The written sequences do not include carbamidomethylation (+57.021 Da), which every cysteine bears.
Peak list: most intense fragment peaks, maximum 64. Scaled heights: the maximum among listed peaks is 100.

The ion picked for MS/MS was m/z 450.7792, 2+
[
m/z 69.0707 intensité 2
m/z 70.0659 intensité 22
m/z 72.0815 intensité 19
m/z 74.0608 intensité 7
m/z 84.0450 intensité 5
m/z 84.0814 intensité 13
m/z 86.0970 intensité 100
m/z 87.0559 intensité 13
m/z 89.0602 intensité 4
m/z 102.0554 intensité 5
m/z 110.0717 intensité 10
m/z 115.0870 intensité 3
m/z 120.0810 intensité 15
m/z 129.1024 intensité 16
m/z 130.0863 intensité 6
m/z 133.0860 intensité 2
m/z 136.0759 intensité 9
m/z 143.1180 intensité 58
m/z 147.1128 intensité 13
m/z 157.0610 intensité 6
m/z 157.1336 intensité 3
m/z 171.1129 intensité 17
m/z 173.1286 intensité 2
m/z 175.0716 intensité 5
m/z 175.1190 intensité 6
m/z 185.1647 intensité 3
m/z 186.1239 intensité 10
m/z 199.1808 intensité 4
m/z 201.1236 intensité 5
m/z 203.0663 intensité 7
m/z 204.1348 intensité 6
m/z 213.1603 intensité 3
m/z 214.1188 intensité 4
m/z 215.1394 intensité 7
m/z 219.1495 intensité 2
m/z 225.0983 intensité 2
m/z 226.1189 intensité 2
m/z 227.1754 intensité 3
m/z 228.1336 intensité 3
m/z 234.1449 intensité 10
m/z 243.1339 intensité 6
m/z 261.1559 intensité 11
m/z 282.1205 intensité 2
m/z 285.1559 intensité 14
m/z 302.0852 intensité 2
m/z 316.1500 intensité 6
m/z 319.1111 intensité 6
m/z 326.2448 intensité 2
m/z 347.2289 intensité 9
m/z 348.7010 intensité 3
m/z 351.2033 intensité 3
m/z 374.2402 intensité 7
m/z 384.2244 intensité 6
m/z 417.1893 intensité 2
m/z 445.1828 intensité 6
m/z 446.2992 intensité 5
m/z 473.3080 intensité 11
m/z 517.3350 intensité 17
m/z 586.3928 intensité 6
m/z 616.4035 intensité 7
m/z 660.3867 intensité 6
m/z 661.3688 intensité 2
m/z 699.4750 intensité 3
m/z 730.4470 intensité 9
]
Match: GLNVAVLSK, 99%
Modifications: none
Calculated mass: 899.5440 Da
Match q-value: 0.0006
Organism: Cupriavidus necator
Observed mass: 899.544 Da
Residues the ladder does not order: G1-L2
Labelled peaks:
m/z 86.0970: immonium L/I
m/z 143.1180: a(2)
m/z 72.0815: immonium V
m/z 171.1129: b(2)
m/z 517.3350: y(5)
m/z 129.1024: y(1)-H2O
m/z 285.1559: b(3)
m/z 84.0814: immonium K-NH3
m/z 147.1128: y(1)
m/z 87.0559: immonium N
m/z 234.1449: y(2)
m/z 186.1239: internal NV-CO
m/z 347.2289: y(3)
m/z 730.4470: y(7)
m/z 215.1394: y(4)-NH3 2+
m/z 616.4035: y(6)
m/z 130.0863: y(1)-NH3
m/z 384.2244: b(4)
m/z 446.2992: y(4)
m/z 201.1236: internal LS
m/z 214.1188: internal NV
m/z 185.1647: internal VL-CO
m/z 228.1336: internal LN
m/z 213.1603: internal VL
m/z 173.1286: internal LS-CO

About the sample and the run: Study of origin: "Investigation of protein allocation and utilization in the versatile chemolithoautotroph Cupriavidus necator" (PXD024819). Sample: Cupriavidus necator H16. Sample conditions: strain: H16 (DSM 428); genome: GCA_000009285.2; material: whole cells; setting: chemostat steady state; medium: minimal medium, ammonium limitation (fructose carbon source); dilution rate: 0.25 per hour. Proteins were digested with trypsin. The instrument was Q Exactive HF, and the fragmentation method was HCD.